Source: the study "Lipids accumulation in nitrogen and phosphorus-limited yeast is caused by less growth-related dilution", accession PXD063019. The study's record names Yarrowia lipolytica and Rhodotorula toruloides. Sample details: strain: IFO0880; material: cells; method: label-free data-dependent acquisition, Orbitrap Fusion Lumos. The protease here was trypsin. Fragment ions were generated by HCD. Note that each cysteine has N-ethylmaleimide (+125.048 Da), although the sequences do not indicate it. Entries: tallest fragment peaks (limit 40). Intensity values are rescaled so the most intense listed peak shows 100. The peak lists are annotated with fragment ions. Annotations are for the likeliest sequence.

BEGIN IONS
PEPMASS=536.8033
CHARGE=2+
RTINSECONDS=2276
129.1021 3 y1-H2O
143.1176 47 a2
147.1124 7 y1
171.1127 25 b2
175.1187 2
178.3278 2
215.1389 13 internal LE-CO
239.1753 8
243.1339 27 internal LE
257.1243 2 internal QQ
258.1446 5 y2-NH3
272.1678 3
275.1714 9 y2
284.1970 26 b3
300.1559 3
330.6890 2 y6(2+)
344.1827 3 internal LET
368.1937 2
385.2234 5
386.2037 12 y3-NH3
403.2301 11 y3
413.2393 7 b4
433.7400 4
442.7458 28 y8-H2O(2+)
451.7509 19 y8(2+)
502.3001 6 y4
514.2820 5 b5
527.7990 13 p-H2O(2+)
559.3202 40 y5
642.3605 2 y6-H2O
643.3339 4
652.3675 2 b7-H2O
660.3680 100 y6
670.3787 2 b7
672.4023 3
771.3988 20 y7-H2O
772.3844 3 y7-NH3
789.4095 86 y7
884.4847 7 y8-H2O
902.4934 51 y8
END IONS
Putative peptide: GLLETGVQQK
P(correct): 99%
Modified residues: none
Calculated monoisotopic mass: 1071.5924 Da
Error: -0.4 ppm
Intensity explained: 94%
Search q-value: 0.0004
Precursor neutral mass: 1071.592 Da
Order not shown by the fragments: G1-L2